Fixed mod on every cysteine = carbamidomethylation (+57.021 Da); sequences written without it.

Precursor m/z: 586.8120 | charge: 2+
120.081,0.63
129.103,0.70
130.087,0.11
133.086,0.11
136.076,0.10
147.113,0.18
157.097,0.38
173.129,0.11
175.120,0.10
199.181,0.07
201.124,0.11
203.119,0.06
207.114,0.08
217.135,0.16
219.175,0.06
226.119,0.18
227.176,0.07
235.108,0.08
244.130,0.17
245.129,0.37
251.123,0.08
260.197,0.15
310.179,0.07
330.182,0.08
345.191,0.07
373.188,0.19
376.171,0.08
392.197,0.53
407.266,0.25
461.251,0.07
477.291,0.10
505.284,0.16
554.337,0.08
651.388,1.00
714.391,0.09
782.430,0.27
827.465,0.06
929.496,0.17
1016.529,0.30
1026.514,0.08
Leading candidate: [+43.0058]-LSFMPFFLK (99%)
PTMs: carbamylation on the N-terminus | Monoisotopic mass: 1171.6100 Da | Precursor error: -0.5 ppm | Matched intensity: 82% | Bond coverage: 8 of 8 | Order not shown by the fragments: none
Annotation:
y5	651.388
a1	129.103
F immonium	120.081
internal-PFF	392.197
b1	157.097
internal-PF	245.129
y8	1016.529
y6	782.430
y3	407.266
b3-H2O	373.188
b2-H2O	226.119
y1	147.113
b2	244.130
y7	929.496
internal-PFFL	505.284
internal-PF-CO	217.135
y2	260.197
y1-NH3	130.087
b8	1026.514
internal-SF	235.108
internal-SF-CO	207.114
y4	554.337
internal-FMP	376.171

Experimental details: Species: Homo sapiens. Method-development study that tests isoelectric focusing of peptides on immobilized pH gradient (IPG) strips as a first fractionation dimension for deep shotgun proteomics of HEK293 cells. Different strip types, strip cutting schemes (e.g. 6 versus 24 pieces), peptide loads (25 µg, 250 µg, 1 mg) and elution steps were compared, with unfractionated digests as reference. Sample details: run type: fraction series; strain: HEK293; material: cells; dose: 250 µg peptide; fraction: 05. Proteins were digested with trypsin. Method used for fragmentation: HCD.